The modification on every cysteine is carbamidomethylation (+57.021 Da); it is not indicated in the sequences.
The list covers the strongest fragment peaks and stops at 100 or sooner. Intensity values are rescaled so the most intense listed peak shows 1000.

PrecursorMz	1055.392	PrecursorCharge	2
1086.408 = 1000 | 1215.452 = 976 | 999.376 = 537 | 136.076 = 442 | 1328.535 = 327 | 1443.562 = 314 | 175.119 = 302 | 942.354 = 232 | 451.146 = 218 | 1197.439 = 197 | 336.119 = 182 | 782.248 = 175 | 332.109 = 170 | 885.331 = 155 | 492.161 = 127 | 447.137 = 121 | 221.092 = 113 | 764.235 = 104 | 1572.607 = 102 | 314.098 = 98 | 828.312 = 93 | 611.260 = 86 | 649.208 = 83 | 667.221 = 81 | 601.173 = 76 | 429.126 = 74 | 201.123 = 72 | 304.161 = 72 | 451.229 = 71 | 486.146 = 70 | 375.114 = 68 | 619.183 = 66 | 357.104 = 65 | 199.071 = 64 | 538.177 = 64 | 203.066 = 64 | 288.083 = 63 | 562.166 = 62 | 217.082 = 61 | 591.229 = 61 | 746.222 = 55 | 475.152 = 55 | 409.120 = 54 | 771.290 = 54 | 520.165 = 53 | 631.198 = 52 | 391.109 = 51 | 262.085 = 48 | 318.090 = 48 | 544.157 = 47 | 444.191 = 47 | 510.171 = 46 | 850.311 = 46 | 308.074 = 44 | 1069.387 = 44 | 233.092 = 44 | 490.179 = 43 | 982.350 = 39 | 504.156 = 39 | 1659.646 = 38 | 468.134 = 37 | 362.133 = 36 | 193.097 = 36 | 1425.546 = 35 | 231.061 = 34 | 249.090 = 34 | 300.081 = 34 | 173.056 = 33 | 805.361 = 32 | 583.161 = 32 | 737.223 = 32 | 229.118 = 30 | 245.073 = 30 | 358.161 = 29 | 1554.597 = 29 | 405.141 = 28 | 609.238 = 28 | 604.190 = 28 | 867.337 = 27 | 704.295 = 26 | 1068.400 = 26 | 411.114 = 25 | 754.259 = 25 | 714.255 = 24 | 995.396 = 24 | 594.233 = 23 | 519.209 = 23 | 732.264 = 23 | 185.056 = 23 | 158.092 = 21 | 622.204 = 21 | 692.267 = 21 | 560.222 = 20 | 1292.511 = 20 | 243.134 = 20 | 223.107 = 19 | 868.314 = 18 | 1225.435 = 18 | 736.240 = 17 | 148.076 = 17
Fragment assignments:
y1 +R 175.12
y2 +E 304.16
y3 +F 451.23
y4 +C 611.26
y5 +C 771.29
y6 +G 828.31
y7 +G 885.33
y8 +G 942.35
y9 +G 999.38
y10 +S 1086.41
y11 +E 1215.45
y12 +I 1328.54
y13 +D 1443.56
y14 +E 1572.61
y15 +S 1659.65
b2 +YG 221.09
b3 +D 336.12
b4 +D 451.15
b5 +S 538.18
b6 +E 667.22
b7 +D 782.25
y1-NH3 158.09
y4-NH3 594.23
y5-NH3 754.26
y7-NH3 868.31
y9-NH3 982.35
y10-H2O 1068.40
y10-NH3 1069.39
y11-H2O 1197.44
y13-H2O 1425.55
y14-H2O 1554.60
b5-H2O 520.17
b6-H2O 649.21
b7-H2O 764.24
a2 193.10
int GD 173.06
int DS-H2O 185.06
int SE-H2O 199.07
int DI-CO 201.12
int DS 203.07
int SE 217.08
int DI 229.12
int DD 231.06
int IE 243.13
int ED 245.07
int GDD 288.08
int DDS-H2O 300.08
int DSE-H2O 314.10
int DDS 318.09
int DSE 332.11
int EDI 358.16
int GDDS 375.11
int DDSE 447.14
int CCF 468.13
immonium Y 136.08
Likeliest peptide: YGDDSEDIESGGGGCCFER
ID confidence: 99%
Formula: C83H120N24O37S2 | Organism: Spodoptera frugiperda

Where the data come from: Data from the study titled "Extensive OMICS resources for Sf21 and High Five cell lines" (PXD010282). Species listed for the study: Spodoptera frugiperda and Trichoplusia ni. Recorded for this sample: strain: Sf21; material: cells; extract: tryptic peptides, high pH reversed-phase prefractionated; method: MaxQuant Andromeda peak list, HCD FTMS. Digestion of the proteins employed trypsin. Fragments with a clear isotope pattern were recalculated as singly charged ions.